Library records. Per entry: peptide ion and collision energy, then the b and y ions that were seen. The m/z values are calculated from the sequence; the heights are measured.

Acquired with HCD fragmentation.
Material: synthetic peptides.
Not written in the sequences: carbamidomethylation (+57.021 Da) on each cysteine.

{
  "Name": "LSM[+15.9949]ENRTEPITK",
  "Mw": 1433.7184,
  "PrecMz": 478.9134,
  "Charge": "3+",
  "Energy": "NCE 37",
  "moz": [147.1128, 201.1234, 229.6523, 248.1605, 361.2445, 458.2973, 479.7694, 489.2215, 544.2908, 587.3399, 617.8085, 661.3245, 688.3876, 958.5316, 977.4357, 1074.4884, 1087.5742],
  "i": [47, 10, 1, 100, 5, 36, 10, 1, 9, 3, 7, 24, 2, 4, 4, 14, 4],
  "ann": ["y1", "b2", "y4++", "y2", "y3", "y4", "y8++", "b8++", "y9++", "y5", "y10++", "y11++", "y6", "y8", "b8", "b9", "y9"]
}

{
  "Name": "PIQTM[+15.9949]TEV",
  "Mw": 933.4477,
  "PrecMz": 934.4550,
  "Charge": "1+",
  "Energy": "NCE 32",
  "moz": [211.1441, 339.2027, 348.1765, 440.2504, 495.2119, 587.2858, 596.2596, 688.3334, 817.3760],
  "i": [31, 100, 6, 38, 9, 19, 7, 15, 11],
  "ann": ["b2", "b3", "y3", "b4", "y4", "b5", "y5", "b6", "b7"]
}

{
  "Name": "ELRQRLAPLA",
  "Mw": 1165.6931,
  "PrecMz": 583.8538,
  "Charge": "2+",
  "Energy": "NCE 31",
  "moz": [300.1918, 434.2616, 519.3326, 539.3300],
  "i": [25, 8, 100, 8],
  "ann": ["y3", "b7++", "y9++", "b9++"]
}

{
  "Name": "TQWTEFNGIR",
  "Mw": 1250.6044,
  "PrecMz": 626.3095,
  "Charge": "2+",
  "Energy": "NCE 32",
  "moz": [175.1190, 230.1135, 345.2245, 416.1928, 459.2674, 606.3358, 735.3784, 836.4261, 1022.5054],
  "i": [13, 56, 4, 5, 6, 19, 21, 51, 100],
  "ann": ["y1", "b2", "y3", "b3", "y4", "y5", "y6", "y7", "y8"]
}

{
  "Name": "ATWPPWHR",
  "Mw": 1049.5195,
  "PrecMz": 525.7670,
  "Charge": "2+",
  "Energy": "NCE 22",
  "moz": [173.0921, 175.1190, 312.1779, 346.6850, 359.1714, 439.7246, 456.2242, 490.2485, 498.2572, 595.3099, 692.3627, 876.4152, 878.4420],
  "i": [5, 5, 1, 87, 5, 50, 2, 4, 7, 21, 100, 1, 10],
  "ann": ["b2", "y1", "y2", "y5++", "b3", "y6++", "b4", "y7++", "y3", "y4", "y5", "b7", "y6"]
}

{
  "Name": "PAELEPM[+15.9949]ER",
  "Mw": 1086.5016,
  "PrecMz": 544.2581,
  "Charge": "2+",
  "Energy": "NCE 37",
  "moz": [169.0972, 175.1190, 274.6285, 298.1397, 304.1616, 411.2238, 451.1969, 540.2664, 548.2497, 677.2923, 790.3763, 919.4189, 990.4561],
  "i": [100, 24, 5, 79, 7, 14, 2, 5, 71, 26, 29, 28, 32],
  "ann": ["b2", "y1", "y4++", "b3", "y2", "b4", "y3", "b5", "y4", "y5", "y6", "y7", "y8"]
}

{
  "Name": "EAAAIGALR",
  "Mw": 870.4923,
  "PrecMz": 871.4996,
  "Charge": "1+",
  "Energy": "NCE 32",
  "moz": [175.1190, 272.1241, 343.1612, 416.2616, 513.2667, 584.3038, 742.4570],
  "i": [100, 28, 77, 25, 18, 37, 50],
  "ann": ["y1", "b3", "b4", "y4", "b6", "b7", "y8"]
}